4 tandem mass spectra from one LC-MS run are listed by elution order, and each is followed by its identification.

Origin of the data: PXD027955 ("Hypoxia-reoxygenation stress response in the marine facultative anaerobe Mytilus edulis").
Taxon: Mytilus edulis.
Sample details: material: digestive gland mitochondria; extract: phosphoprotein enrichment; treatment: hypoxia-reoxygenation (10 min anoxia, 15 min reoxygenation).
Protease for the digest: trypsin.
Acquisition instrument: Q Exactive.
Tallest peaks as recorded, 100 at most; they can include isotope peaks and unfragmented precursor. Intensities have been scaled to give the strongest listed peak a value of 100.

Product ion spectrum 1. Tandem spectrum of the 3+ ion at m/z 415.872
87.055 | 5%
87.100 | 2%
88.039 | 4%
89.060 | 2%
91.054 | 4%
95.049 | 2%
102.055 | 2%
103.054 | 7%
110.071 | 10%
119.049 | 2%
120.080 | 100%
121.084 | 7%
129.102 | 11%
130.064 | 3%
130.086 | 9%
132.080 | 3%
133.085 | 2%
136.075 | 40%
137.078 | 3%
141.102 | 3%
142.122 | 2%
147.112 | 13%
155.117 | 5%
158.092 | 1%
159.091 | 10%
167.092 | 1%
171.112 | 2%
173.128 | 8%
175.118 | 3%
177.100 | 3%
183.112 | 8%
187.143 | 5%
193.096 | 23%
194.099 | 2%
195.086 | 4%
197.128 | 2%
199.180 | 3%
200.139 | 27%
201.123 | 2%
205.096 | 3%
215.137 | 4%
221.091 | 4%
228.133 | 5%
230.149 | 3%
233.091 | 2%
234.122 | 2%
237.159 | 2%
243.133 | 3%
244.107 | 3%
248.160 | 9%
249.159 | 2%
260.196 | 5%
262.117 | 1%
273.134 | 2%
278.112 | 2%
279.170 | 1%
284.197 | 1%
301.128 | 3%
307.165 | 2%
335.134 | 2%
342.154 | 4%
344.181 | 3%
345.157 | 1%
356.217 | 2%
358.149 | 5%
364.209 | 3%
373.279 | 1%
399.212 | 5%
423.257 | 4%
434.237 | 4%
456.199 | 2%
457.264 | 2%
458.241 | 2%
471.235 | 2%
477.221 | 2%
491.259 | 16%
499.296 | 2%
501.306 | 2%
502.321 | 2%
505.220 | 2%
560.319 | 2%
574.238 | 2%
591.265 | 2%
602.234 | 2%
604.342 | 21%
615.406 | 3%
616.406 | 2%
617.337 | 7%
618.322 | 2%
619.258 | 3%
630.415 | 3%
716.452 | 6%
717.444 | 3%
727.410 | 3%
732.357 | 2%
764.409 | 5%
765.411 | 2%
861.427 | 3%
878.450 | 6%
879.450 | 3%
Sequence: FGYNFGHYLK [99%]
Share of listed intensity explained: 47%; Cleavages seen: 8 of 9; Observed mass: 1244.594 Da
Ions assigned:
* 147.112 = y_1+ +K
* 260.196 = y_2+ +L
* 423.257 = y_3+ +Y
* 560.319 = y_4+ +H
* 617.337 = y_5+ +G
* 764.409 = y_6+ +F
* 878.450 = y_7+ +N
* 205.096 = b_2+ +FG
* 129.102 = y_1-H2O+
* 130.086 = y_1-NH3+
* 861.427 = y_7-NH3+
* 177.100 = a_2+
* 335.134 = internal GYN
* 342.154 = internal FGH
* 358.149 = internal GHY
* 456.199 = internal NFGH
* 471.235 = internal GHYL
* 505.220 = internal FGHY
* 87.055 = immonium N
* 110.071 = immonium H
* 120.080 = immonium F
* 136.075 = immonium Y
* 121.084 = immonium F M+1
* 137.078 = immonium Y M+1
* 765.411 = y_6+ M+1
* 879.450 = y_7+ M+1

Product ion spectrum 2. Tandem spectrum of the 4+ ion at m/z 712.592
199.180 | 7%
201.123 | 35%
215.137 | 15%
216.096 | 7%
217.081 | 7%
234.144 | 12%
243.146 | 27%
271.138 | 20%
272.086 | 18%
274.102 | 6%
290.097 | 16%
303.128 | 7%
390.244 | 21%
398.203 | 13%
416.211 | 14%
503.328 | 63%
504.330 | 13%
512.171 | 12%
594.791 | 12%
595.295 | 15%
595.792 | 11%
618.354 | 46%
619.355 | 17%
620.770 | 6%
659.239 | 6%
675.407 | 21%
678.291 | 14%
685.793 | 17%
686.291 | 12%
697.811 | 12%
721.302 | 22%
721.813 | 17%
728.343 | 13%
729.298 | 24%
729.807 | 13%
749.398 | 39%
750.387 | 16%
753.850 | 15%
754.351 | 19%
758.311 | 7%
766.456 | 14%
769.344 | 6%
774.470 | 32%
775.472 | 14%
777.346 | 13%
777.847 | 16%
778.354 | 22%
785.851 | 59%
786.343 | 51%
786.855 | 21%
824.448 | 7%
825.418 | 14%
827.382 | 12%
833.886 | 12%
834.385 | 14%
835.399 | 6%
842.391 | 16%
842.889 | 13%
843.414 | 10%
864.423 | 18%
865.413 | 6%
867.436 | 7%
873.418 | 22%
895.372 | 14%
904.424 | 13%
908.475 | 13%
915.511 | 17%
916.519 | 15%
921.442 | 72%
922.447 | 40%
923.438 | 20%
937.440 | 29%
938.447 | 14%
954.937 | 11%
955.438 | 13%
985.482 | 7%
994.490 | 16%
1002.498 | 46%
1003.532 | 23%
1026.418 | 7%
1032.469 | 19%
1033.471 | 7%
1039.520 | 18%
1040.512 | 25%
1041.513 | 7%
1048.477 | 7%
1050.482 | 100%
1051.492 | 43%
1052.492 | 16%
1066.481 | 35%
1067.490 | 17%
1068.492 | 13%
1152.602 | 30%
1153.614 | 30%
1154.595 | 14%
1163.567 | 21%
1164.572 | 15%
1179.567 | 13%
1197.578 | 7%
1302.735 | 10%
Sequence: ISNTLM[Oxidation]HVFHSDGDLIEGDMDLSKR via the M+1 peak [95%]
Share of listed intensity explained: 40%; Cleavages seen: 11 of 24; Observed mass: 2846.339 Da (M+1 peak)
Ions assigned:
* 390.244 = y_3+ +SKR
* 503.328 = y_4+ +L
* 618.354 = y_5+ +D
* 749.398 = y_6+ +M
* 864.423 = y_7+ +D
* 921.442 = y_8+ +G
* 1050.482 = y_9+ +E
* 1163.567 = y_10+ +I
* 201.123 = b_2+ +IS
* 416.211 = b_4+ +NT
* 785.851 = b_14++
* 842.391 = b_15++ +L
* 904.424 = y_8-NH3+
* 1032.469 = y_9-H2O+
* 398.203 = b_4-H2O+
* 1179.567 = b_10-NH3+
* 954.937 = b_17-NH3++
* 303.128 = internal SNT
* 504.330 = y_4+ M+1
* 619.355 = y_5+ M+1
* 842.889 = b_15++ M+1
* 922.447 = y_8+ M+1
* 955.438 = b_17-NH3++ M+1
* 1033.471 = y_9-H2O+ M+1
* 1051.492 = y_9+ M+1
* 1052.492 = y_9+ M+2
* 1164.572 = y_10+ M+1

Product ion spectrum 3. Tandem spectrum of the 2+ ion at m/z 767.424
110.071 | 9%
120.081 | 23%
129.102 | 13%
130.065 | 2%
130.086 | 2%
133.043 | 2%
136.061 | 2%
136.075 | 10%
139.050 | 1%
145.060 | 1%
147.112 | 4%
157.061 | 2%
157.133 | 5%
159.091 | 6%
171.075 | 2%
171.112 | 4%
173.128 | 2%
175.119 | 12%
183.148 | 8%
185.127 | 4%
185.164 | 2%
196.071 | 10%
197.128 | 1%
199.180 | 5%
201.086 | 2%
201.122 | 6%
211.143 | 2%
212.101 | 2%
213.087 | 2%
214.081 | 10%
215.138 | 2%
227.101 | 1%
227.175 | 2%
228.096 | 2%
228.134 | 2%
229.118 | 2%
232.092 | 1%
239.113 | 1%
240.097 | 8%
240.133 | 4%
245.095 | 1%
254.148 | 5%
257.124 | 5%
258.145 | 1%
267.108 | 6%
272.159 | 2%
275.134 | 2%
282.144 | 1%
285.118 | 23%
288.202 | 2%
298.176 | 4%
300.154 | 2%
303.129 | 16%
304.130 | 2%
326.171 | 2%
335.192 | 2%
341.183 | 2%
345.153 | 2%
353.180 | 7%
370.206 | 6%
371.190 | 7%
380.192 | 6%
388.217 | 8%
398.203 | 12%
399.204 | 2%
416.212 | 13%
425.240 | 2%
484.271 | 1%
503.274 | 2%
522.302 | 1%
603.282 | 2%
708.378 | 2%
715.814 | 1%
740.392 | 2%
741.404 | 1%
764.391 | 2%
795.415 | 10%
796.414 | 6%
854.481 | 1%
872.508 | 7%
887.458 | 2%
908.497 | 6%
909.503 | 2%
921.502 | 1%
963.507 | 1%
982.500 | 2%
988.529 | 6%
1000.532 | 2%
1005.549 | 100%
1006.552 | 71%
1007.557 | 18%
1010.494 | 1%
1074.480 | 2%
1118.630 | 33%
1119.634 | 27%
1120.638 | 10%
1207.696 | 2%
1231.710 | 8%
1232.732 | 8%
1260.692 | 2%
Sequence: GSSAILPISWAYIR [99%]
Share of listed intensity explained: 70%; Cleavages seen: 11 of 13; Observed mass: 1532.833 Da
Ions assigned:
* 175.119 = y_1+ +R
* 288.202 = y_2+ +I
* 522.302 = y_4+ +AY
* 708.378 = y_5+ +W
* 795.415 = y_6+ +S
* 908.497 = y_7+ +I
* 1005.549 = y_8+ +P
* 503.274 = y_8++
* 1118.630 = y_9+ +L
* 1231.710 = y_10+ +I
* 145.060 = b_2+ +GS
* 232.092 = b_3+ +S
* 303.129 = b_4+ +A
* 416.212 = b_5+ +I
* 988.529 = y_8-NH3+
* 214.081 = b_3-H2O+
* 285.118 = b_4-H2O+
* 398.203 = b_5-H2O+
* 275.134 = a_4+
* 388.217 = a_5+
* 157.133 = internal AI-CO
* 173.128 = internal IS-CO
* 183.148 = internal LP-CO
* 185.127 = internal AI
* 199.180 = internal IL-CO
* 201.122 = internal IS
* 211.143 = internal LP
* 227.175 = internal IL
* 254.148 = internal SAI-H2O
* 272.159 = internal SAI
* 298.176 = internal PIS
* 345.153 = internal SWA
* 136.075 = immonium Y
* 159.091 = immonium W
* 304.130 = b_4+ M+1
* 399.204 = b_5-H2O+ M+1
* 796.414 = y_6+ M+1
* 909.503 = y_7+ M+1
* 1006.552 = y_8+ M+1
* 1007.557 = y_8+ M+2
* 1119.634 = y_9+ M+1
* 1120.638 = y_9+ M+2

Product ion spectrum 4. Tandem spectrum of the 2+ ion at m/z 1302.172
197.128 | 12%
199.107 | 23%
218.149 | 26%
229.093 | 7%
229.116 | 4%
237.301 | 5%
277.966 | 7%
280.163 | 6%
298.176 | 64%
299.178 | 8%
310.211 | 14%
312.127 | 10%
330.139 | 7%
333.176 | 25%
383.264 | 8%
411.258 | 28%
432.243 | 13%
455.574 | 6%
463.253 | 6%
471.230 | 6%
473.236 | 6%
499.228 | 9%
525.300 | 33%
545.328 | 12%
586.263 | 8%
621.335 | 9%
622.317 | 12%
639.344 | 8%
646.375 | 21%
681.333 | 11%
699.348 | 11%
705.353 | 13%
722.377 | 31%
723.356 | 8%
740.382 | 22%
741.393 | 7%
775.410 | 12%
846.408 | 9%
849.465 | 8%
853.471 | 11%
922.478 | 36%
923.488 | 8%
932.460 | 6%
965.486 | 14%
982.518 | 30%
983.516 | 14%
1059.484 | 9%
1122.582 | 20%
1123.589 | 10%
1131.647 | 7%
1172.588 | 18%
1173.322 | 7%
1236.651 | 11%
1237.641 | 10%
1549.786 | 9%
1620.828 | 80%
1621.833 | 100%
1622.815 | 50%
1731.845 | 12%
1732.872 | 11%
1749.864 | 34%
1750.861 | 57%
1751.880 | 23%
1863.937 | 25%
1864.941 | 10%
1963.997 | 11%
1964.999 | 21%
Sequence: TPVINNTIEPTWNSIFETIVDAK via the M+1 peak [99%]
Share of listed intensity explained: 75%; Cleavages seen: 16 of 22; Observed mass: 2602.329 Da (M+1 peak)
Ions assigned:
* 218.149 = y_2+ +AK
* 333.176 = y_3+ +D
* 432.243 = y_4+ +V
* 545.328 = y_5+ +I
* 646.375 = y_6+ +T
* 775.410 = y_7+ +E
* 922.478 = y_8+ +F
* 1236.651 = y_11+ +NSI
* 1620.828 = y_14+ +PTW
* 1749.864 = y_15+ +E
* 1963.997 = y_17+ +TI
* 199.107 = b_2+ +TP
* 298.176 = b_3+ +V
* 411.258 = b_4+ +I
* 525.300 = b_5+ +N
* 639.344 = b_6+ +N
* 740.382 = b_7+ +T
* 853.471 = b_8+ +I
* 982.518 = b_9+ +E
* 1731.845 = y_15-H2O+
* 280.163 = b_3-H2O+
* 621.335 = b_6-H2O+
* 622.317 = b_6-NH3+
* 722.377 = b_7-H2O+
* 723.356 = b_7-NH3+
* 965.486 = b_9-NH3+
* 383.264 = a_4+
* 197.128 = internal PV
* 229.093 = internal NN
* 310.211 = internal PVI
* 312.127 = internal NNT-H2O
* 330.139 = internal NNT
* 499.228 = internal PTWN
* 586.263 = internal PTWNS
* 699.348 = internal PTWNSI
* 299.178 = b_3+ M+1
* 923.488 = y_8+ M+1
* 983.516 = b_9+ M+1
* 1621.833 = y_14+ M+1
* 1750.861 = y_15+ M+1
* 1964.999 = y_17+ M+1